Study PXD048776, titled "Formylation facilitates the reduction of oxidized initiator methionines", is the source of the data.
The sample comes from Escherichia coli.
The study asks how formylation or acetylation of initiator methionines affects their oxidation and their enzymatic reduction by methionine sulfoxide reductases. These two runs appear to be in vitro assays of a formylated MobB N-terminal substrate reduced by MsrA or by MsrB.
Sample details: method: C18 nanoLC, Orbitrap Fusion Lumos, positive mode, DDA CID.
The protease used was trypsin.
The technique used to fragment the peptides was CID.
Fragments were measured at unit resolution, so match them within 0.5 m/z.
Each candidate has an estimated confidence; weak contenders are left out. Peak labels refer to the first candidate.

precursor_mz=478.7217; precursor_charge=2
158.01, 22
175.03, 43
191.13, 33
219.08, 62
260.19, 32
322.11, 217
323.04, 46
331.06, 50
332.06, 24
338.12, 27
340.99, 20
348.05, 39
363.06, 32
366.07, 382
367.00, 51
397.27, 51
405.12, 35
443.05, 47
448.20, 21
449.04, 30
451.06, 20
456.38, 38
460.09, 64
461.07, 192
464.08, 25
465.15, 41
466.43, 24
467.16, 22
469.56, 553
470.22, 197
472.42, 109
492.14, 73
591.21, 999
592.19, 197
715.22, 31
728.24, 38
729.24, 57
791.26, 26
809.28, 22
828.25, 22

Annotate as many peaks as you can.
338.12 a2 | 348.05 b2-18 | 363.06 y3 | 366.07 b2 | 367.00 b2 iso1 | 465.15 b3 | 469.56 precursor-18^2 | 492.14 y4 | 591.21 y5 | 592.19 y5 iso1 | 791.26 y6-18 | 809.28 y6

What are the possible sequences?
FW[Dioxidation]VESEK
Est. probability: 90%

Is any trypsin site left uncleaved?
None present.

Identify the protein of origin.
Large ribosomal subunit protein bL28 (rpmB, P0A7M4), residues 38 to 44.